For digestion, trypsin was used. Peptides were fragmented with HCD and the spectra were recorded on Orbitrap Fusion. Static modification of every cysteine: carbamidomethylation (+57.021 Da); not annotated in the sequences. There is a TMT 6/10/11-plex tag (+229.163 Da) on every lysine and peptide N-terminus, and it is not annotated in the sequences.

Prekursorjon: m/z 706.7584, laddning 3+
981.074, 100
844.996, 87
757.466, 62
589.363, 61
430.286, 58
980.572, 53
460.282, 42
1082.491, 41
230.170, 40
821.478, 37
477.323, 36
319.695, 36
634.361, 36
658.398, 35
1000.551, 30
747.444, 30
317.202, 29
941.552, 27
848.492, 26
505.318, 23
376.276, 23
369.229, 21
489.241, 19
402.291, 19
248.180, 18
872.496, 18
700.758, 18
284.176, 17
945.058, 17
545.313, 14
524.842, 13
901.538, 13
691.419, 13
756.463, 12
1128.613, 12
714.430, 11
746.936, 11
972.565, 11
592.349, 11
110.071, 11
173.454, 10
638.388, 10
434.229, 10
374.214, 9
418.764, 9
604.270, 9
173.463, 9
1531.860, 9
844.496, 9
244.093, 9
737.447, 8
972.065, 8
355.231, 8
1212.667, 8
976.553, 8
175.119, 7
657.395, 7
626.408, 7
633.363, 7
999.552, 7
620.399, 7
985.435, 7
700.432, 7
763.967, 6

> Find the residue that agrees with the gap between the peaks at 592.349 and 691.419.
That is a gap of 99.070, so it matches valine (V) (residue mass 99.068).

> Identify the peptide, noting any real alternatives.
- SIPVSLDEKVDTK	99%

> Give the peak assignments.
230.17: whole tag
317.20: b1
376.28: y1
402.29: a2
430.29: b2
477.32: y2
524.84: y5²⁺
589.36: y6²⁺
592.35: y3
626.41: b4
691.42: y4
700.76: p-H2O³⁺
714.43: b9²⁺
746.94: y9²⁺
763.97: b10²⁺
821.48: b11²⁺
845.00: y11²⁺
901.54: y12²⁺
941.55: b7

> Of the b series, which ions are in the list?
b1, b2, b4, b7, b9, b10 and b11.